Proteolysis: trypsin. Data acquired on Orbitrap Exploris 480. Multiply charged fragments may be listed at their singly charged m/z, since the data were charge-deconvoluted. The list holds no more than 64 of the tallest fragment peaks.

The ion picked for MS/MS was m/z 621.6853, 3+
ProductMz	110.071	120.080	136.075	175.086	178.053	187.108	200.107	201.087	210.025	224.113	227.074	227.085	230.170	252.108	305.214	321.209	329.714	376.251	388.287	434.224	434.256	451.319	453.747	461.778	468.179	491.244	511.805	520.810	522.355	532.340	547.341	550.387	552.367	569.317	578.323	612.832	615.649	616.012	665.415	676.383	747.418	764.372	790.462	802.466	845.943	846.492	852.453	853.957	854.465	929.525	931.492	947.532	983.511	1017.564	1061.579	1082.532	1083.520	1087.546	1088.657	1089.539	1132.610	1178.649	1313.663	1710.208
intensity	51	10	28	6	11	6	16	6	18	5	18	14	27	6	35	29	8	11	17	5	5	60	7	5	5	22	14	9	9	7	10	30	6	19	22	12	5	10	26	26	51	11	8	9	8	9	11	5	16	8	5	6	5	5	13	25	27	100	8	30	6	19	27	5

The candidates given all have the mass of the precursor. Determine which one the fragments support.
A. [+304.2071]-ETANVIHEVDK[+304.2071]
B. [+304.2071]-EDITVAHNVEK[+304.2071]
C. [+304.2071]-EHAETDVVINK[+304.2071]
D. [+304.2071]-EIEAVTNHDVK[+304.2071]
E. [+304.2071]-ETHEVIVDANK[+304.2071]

Chosen: D ([+304.2071]-EIEAVTNHDVK[+304.2071]).

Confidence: 99%
Fragment annotation: 110.071: immonium H; 305.214: tag ion; 434.256: b1; 451.319: y1; 468.179: internal TNHD; 547.341: b2; 550.387: y2; 616.012: parent-NH3^3+; 665.415: y3; 676.383: b3; 747.418: b4; 802.466: y4; 846.492: b5; 929.525: b6-H2O; 947.532: b6; 1017.564: y6; 1061.579: b7; 1313.663: b9